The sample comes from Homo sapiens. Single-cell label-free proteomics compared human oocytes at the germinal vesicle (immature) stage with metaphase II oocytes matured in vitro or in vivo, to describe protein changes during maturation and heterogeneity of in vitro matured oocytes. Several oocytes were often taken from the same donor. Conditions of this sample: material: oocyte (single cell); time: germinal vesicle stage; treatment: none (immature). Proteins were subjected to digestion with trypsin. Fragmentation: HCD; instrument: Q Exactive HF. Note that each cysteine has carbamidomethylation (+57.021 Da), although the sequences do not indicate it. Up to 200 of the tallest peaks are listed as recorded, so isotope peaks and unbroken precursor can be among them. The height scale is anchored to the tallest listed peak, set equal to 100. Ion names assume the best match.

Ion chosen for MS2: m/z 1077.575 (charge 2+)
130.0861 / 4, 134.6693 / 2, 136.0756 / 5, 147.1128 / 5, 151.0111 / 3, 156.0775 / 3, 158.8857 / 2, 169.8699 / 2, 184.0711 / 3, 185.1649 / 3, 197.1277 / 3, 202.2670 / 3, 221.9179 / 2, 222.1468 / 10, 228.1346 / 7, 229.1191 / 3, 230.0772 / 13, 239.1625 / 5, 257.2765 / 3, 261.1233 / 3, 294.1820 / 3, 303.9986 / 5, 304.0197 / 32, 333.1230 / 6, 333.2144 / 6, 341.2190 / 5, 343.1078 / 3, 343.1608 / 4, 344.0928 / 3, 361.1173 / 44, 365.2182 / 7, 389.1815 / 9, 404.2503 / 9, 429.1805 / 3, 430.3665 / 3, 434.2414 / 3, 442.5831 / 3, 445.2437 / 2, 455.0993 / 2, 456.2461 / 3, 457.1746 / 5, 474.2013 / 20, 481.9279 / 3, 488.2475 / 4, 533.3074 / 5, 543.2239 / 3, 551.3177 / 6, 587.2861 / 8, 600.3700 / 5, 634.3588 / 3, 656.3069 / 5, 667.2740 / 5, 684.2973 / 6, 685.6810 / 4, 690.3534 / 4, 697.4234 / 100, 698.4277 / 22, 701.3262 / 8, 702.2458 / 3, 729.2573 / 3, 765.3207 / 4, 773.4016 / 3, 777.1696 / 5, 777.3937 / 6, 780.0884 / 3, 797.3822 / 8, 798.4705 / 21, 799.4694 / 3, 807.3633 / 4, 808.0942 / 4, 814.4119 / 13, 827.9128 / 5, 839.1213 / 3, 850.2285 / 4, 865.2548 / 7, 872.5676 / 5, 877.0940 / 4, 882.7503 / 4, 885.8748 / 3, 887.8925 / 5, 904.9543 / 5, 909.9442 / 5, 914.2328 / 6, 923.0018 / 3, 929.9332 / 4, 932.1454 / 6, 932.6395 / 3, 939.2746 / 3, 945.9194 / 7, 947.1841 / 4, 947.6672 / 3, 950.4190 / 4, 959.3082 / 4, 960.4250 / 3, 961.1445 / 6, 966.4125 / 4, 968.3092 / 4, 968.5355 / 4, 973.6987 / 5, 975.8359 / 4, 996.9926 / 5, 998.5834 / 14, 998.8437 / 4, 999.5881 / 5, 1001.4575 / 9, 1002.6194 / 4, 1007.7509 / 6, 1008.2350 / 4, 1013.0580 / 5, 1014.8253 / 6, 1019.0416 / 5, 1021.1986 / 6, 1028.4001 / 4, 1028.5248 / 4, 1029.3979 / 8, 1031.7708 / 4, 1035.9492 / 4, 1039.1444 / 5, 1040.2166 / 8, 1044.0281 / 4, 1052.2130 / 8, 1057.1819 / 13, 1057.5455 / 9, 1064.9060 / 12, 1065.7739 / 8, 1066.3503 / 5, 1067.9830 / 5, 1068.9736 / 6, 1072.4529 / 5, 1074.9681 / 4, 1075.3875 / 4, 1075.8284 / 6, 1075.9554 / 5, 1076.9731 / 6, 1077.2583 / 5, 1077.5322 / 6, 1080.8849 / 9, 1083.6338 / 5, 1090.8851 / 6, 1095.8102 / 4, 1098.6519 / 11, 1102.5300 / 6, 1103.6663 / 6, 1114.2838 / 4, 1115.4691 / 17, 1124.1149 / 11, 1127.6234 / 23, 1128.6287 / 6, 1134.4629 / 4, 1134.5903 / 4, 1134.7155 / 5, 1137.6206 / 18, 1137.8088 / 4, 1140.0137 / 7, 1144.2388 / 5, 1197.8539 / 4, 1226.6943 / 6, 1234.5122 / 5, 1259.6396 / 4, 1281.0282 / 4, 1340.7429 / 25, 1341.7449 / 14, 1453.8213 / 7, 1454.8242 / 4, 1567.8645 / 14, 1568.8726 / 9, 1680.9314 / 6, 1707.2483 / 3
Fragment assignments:
y1 +K: 147.1128
y3 +SV: 333.2144
y4 +A: 404.2503
y6 +PV: 600.3700
y7 +P: 697.4234
y8 +T: 798.4705
y10 +SL: 998.5834
y11 +E: 1127.6234
y12 +V: 1226.6943
y13 +N: 1340.7429
y14 +I: 1453.8213
y15 +N: 1567.8645
b2 +ND: 230.0772
b3 +M: 361.1173
b4 +L: 474.2013
b5 +L: 587.2861
b6 +N: 701.3262
b7 +I: 814.4119
y1-NH3: 130.0861
b3-H2O: 343.1078
b3-NH3: 344.0928
b4-NH3: 457.1746
b6-NH3: 684.2973
b7-NH3: 797.3822
a3: 333.1230
int. PV: 197.1277
int. LN: 228.1346
int. VE: 229.1191
int. PPV: 294.1820
int. LLN: 341.2190
int. NVE: 343.1608
int. PPVA: 365.2182
int. INVE: 456.2461
int. PPVASV: 551.3177
y7 13C: 698.4277
y8 13C: 799.4694
y10 13C: 999.5881
y11 13C: 1128.6287
y13 13C: 1341.7449
y14 13C: 1454.8242
y15 13C: 1568.8726
Suggested sequence: NDMLLNINVESLTPPVASVK (0.99)
Modified residues: none | Backbone bonds with an ion: 15 of 19 | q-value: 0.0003 | Protein match: Zona pellucida sperm-binding protein 2 (ZP2, Q05996) | Measured neutral mass: 2153.135 Da